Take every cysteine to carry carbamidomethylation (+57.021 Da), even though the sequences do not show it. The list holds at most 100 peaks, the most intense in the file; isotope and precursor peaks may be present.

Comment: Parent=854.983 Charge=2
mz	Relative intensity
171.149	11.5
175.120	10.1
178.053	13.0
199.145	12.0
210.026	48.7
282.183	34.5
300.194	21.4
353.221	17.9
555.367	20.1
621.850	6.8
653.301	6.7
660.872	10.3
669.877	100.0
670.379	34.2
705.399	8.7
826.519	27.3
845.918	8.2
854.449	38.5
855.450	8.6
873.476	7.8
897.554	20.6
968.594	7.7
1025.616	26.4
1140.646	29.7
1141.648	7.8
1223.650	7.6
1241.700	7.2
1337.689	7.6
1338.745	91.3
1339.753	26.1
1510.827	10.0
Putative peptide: VVTAPTN(deam)GAAGTLPAVLR (near certain, 99%)
Mods: deamidation on N7
Theoretical neutral mass: 1707.9519 Da
Explained intensity: 78%
Bond coverage: 11 of 17
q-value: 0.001
Measured neutral mass: 1707.951 Da
Order taken from the database: G11-L13, P14-L17
Assignments: [(669.877, "y14++"), (1338.745, "y14"), (282.183, "b3-H2O"), (670.379, "y14++ isotope"), (1140.646, "y12"), (826.519, "y8"), (1025.616, "y11"), (1339.753, "y14 isotope"), (300.194, "b3"), (897.554, "y9"), (555.367, "y5"), (353.221, "b4-H2O"), (199.145, "b2"), (171.149, "a2"), (660.872, "y14-H2O++"), (175.120, "y1"), (1510.827, "y16"), (705.399, "y15++"), (1141.648, "y12 isotope"), (968.594, "y10"), (1241.700, "y13")]

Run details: Peptides were generated by digestion with trypsin. The peptides were measured on Q Exactive.